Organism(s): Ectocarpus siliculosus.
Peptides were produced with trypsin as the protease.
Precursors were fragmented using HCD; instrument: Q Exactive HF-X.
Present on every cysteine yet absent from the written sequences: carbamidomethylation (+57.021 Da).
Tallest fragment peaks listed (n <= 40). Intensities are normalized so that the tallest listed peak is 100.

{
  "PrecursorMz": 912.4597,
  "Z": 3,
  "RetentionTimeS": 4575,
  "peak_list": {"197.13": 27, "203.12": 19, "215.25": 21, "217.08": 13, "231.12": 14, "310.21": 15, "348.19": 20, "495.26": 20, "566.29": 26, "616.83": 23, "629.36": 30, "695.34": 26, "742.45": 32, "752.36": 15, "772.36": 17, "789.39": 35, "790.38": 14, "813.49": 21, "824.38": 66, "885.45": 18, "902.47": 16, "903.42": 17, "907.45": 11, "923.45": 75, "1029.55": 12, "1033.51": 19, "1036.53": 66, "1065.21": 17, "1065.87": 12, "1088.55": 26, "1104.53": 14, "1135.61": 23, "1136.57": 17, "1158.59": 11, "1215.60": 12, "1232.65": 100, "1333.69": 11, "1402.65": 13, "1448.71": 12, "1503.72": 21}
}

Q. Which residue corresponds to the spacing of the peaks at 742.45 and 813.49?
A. Gap of 71.04 observed, consistent with residue mass 71.04 for alanine (A).

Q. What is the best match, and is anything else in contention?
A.
1) SSGKLGVIASEEEDTPVLVEEAFNSK (99%)

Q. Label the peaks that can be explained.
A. 348.19 is y3+; 495.26 is y4+; 566.29 is y5+; 695.34 is y6+; 824.38 is y7+; 923.45 is y8+; 1036.53 is y9+; 1135.61 is y10+; 1232.65 is y11+; 616.83 is y11++; 1333.69 is y12+; 1448.71 is y13+; 789.39 is y14++; 629.36 is b7+; 742.45 is b8+; 813.49 is b9+; 1029.55 is b11+; 1158.59 is b12+; 1402.65 is b14+; 1503.72 is b15+; 752.36 is b15++; 1215.60 is y11-NH3+; 197.13 is internal PV; 217.08 is internal SE; 310.21 is internal PVL

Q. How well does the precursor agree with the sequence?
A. Using the theoretical m/z of 912.4589, one obtains an error of +0.9 ppm.